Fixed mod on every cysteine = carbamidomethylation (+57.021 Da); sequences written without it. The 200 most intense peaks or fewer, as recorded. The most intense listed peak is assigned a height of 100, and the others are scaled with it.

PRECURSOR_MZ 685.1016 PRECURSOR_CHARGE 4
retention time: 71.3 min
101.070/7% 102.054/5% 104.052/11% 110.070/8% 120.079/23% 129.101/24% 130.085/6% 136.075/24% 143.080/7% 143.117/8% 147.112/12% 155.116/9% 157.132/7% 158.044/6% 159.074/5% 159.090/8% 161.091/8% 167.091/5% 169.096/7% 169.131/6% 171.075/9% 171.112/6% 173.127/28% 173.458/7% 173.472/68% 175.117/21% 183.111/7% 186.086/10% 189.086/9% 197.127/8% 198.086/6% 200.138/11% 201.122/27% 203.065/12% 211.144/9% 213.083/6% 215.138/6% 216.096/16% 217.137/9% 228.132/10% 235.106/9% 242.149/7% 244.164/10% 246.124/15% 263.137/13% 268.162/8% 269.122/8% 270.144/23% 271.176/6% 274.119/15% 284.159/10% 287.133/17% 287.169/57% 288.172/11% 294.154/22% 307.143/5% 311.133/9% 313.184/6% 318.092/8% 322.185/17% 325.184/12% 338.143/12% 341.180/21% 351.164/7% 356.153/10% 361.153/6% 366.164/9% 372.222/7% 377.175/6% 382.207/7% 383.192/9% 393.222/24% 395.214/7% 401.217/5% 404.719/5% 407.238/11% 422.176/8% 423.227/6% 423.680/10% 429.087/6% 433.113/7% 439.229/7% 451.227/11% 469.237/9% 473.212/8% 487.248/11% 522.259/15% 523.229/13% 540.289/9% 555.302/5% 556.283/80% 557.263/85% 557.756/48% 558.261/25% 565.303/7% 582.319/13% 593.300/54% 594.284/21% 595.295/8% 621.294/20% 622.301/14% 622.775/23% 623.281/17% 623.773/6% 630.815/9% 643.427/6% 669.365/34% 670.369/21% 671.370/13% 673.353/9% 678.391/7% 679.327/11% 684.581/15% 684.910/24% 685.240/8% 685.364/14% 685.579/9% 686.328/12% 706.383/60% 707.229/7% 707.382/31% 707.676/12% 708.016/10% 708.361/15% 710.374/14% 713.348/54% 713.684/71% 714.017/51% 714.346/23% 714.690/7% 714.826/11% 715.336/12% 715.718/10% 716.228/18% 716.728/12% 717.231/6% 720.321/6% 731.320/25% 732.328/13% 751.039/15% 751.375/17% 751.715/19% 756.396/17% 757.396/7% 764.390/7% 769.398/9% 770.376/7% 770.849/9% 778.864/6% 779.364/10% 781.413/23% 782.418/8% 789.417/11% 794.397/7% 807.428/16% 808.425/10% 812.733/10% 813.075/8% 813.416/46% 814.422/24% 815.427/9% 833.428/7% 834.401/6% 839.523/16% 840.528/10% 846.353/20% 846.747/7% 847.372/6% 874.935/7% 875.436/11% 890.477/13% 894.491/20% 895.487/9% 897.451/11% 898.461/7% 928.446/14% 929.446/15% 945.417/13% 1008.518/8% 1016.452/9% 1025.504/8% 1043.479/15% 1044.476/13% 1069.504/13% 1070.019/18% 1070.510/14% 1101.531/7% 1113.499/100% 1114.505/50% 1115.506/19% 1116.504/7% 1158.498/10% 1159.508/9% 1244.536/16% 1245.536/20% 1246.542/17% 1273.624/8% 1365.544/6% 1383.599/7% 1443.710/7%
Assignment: LSTGGALPDKLQQALMPAVDHATCSR (confidence 99%)
Modifications: only the fixed ones; Calculated mass: 2736.3687 Da; Error: +3.1 ppm; Intensity explained: 36%; Cleavages seen: 17 of 25; Measured neutral mass: 2736.377 Da
Fragment matches: 101.07 Q immonium, 104.05 M immonium, 110.07 H immonium, 173.13 a2, 175.12 y1, 183.11 b2-H2O, 186.09 GGA internal, 198.09 TGG-H2O internal, 201.12 b2, 216.10 TGG internal, 242.15 GAL internal, 268.16 PAV internal, 284.16 b3-H2O, 287.13 TGGA internal, 313.18 QAL internal, 341.18 b4-H2O, 366.16 y6++, 383.19 PAVD internal, 422.18 y3, 423.68 y7++, 469.24 b6-H2O, 473.21 y8++, 487.25 b6, 523.23 y4, 557.26 y10++, 582.32 b7-H2O, 622.78 y11++, 623.28 y11++ M+1, 679.33 y12++, 710.37 PDKLQQ internal, 713.35 y19+++, 713.68 y19+++ M+1, 714.02 y19+++ M+2, 714.35 y19+++ M+3, 714.83 y13++, 731.32 y6, 732.33 y6 M+1, 751.04 y20+++, 751.38 y20+++ M+1, 751.72 y20+++ M+2, 778.86 y14++, 779.36 y14++ M+1, 794.40 b9-H2O, 812.73 y23+++, 846.35 y7, 875.44 y25+++, 945.42 y8, 1016.45 y9, 1069.50 y19++, 1113.50 y10, 1114.51 y10 M+1, 1115.51 y10 M+2, 1116.50 y10 M+3, 1244.54 y11, 1245.54 y11 M+1, 1246.54 y11 M+2, 1273.62 b25-NH3++

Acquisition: This one is from Labeo rohita. The sample was digested using trypsin. Precursors were fragmented using HCD; instrument: Orbitrap Fusion.